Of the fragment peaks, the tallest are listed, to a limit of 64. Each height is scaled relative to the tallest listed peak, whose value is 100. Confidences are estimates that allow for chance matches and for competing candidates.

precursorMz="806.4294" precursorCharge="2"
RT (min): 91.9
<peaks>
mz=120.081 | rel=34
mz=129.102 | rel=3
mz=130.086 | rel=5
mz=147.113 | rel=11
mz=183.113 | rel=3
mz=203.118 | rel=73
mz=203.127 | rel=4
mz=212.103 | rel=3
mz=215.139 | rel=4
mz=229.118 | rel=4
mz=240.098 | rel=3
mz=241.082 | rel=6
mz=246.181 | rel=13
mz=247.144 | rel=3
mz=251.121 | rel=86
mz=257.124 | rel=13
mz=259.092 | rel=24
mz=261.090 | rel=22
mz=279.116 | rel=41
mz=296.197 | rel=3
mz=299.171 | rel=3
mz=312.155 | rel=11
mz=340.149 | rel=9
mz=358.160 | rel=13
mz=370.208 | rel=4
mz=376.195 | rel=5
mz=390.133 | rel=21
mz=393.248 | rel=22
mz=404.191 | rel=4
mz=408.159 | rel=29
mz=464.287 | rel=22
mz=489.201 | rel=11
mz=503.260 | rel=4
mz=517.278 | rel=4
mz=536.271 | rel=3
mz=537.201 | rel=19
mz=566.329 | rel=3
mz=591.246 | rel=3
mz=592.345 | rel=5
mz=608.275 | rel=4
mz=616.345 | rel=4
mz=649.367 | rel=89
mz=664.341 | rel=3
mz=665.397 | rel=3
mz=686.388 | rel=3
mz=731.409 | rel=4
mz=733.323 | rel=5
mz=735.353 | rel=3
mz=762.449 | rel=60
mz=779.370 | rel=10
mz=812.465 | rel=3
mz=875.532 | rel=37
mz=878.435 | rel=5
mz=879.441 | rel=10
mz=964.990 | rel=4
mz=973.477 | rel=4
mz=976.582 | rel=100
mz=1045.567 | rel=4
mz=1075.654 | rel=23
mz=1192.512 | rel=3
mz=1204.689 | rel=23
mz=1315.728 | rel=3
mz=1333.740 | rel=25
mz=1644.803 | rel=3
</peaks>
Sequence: FMEEVTLLGQAFVK (0.99)
Modifications: none
Calculated monoisotopic mass: 1610.8378 Da
Precursor error: +4.0 ppm
Bond coverage: 12 of 13
Protein: Elongation factor Ts (tsf, A0A2K8UCL3)
Location: 235-248
Species: Candidatus Thiodictyon
Fragment ions:
120.081	imm(F)
129.102	y1-18
130.086	y1-17
147.113	y1
215.139	internal TL
229.118	internal EV
241.082	internal EE-18
246.181	y2
247.144	internal FV
251.121	a2
257.124	internal GQA
259.092	internal EE
261.090	internal ME
279.116	b2
299.171	internal LGQ
340.149	internal EEV-18
358.160	internal EEV
370.208	internal LGQA
390.133	internal MEE
393.248	y3
404.191	internal GQAF
408.159	b3
464.287	y4
489.201	internal MEEV
537.201	b4
592.345	y5
649.367	y6
762.449	y7
875.532	y8
976.582	y9
1075.654	y10
1204.689	y11
1315.728	y12-18
1333.740	y12

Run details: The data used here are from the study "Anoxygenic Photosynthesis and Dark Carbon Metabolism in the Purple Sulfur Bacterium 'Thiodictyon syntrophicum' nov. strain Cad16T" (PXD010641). Sample from Candidatus Thiodictyon syntrophicum str. Cad16. Protein digestion was performed with trypsin. Note that the data were acquired on Q Exactive with HCD fragmentation.